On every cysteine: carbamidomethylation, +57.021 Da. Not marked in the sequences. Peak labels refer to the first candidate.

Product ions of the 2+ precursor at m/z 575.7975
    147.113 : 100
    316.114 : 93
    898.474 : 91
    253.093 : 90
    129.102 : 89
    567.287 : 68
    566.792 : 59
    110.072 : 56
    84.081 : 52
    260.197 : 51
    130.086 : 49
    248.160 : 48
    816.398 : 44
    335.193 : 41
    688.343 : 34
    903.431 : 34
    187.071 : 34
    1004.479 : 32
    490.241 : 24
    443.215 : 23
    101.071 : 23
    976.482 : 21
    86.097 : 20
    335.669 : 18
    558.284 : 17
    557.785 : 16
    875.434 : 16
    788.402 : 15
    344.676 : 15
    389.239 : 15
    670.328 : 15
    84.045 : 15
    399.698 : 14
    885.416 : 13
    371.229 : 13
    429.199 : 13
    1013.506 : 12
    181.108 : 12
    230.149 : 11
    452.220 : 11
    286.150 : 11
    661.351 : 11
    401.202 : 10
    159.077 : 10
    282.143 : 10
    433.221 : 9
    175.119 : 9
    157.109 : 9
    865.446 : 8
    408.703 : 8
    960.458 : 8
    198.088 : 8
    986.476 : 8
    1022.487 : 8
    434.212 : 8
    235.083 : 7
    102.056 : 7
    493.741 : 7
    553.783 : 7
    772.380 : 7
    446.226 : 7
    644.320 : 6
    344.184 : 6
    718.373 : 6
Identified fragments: 147.113: y1, 248.160: y2, 335.193: y3, 661.351: y6, 718.373: y7, 865.446: y8, 286.150: b2, 433.221: b3, 490.241: b4, 688.343: b6, 344.676: b6^2, 816.398: b7, 408.703: b7^2, 903.431: b8, 452.220: b8^2, 1004.479: b9, 129.102: y1-H2O, 130.086: y1-NH3, 230.149: y2-H2O, 446.226: y4-NH3, 644.320: y6-NH3, 976.482: y9-H2O, 670.328: b6-H2O, 335.669: b6-H2O^2, 399.698: b7-H2O^2, 885.416: b8-H2O, 443.215: b8-H2O^2, 986.476: b9-H2O, 493.741: b9-H2O^2, 788.402: a7, 875.434: a8, 566.792: parent-H2O^2, 567.287: parent-NH3^2, 84.045: imm(E-H2O), 84.081: imm(K-NH3), 101.071: imm(Q), 102.056: imm(E)
Rank 1: REFGPTQSTK
Probability correct: 99%
Runners-up: none found
Modifications: none
Elemental formula: C49H79N15O17
Monoisotopic mass: 1149.5778 Da
Mass error: +2.3 ppm
Intensity explained: 60%
Protein match: 3',5'-cyclic-nucleotide phosphodiesterase (EHO51_05620, A0A3G8M592)
Residues: 70-79
Measured neutral mass: 1149.580 Da

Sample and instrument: Sample source (organism): Methylocystis hydrogenophila. Recorded for this sample: strain: SC2; material: cells. Digestion: trypsin. MS/MS acquired on Q Exactive.